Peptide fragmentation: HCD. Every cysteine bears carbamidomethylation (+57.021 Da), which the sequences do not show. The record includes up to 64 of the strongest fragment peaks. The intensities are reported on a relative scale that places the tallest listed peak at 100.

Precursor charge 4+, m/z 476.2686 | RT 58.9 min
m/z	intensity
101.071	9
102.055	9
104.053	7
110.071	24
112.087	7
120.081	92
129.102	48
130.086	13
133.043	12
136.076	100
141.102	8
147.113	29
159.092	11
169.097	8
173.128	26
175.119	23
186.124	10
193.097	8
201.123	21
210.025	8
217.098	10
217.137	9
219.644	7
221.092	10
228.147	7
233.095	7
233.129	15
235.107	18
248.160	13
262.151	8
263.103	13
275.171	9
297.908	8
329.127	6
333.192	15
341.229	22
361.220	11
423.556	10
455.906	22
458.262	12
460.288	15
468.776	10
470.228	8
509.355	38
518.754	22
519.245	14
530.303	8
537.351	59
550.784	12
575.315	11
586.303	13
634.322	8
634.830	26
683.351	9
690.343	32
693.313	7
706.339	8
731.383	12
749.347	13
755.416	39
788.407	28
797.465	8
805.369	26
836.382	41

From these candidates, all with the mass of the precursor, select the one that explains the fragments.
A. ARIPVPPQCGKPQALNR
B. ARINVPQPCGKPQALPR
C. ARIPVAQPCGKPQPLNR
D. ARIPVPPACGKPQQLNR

D: ARIPVPPACGKPQQLNR.

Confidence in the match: firm
Fragment matches: immonium Q 101.071 | immonium R-NH3 112.087 | immonium C(cam) 133.043 | y1 175.119 | b4²⁺ 219.644 | b2 228.147 | int PAC 329.127 | b3 341.229 | y11³⁺ 423.556 | y12³⁺ 455.906 | a5 509.355 | y4 530.303 | b5 537.351 | y9²⁺ 550.784 | y10²⁺ 586.303 | y11²⁺ 634.830 | y12²⁺ 683.351 | y6 755.416